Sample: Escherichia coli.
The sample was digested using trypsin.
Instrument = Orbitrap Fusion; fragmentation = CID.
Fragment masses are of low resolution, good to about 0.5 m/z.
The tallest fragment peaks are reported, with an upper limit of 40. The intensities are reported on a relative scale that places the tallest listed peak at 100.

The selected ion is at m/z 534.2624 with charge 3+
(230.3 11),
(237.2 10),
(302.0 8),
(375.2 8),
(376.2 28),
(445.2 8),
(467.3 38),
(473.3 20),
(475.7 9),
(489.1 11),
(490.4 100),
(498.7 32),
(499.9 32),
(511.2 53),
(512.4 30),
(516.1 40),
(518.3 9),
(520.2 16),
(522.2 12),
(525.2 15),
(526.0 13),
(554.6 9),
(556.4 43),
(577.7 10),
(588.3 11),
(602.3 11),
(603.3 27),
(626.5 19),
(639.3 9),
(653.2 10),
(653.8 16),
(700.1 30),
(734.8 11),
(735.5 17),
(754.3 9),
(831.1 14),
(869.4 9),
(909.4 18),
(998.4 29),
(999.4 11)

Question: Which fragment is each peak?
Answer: 375.2 = y3+ +SLR | 490.4 = y4+ +D | 603.3 = y5+ +I | 302.0 = y5++ | 639.3 = b3+ +(+229.16)-DFF | 754.3 = b4+ +D | 869.4 = b5+ +D | 998.4 = b6+ +E | 556.4 = b7++ +I | 999.4 = b6+ iso1

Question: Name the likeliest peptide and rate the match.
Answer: (+229.16)-DFFDDEIDSLR
Probability correct: 99%
Other candidates: none

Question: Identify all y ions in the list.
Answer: y3, y4 and y5.

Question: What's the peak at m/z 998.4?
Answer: The peak at m/z 998.4 comes from b6+, that is, the first 6 residues (DFFDDE), charge 1+.

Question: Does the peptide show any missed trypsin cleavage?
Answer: No site was missed.

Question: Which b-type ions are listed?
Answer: b3, b4, b5, b6 and b7.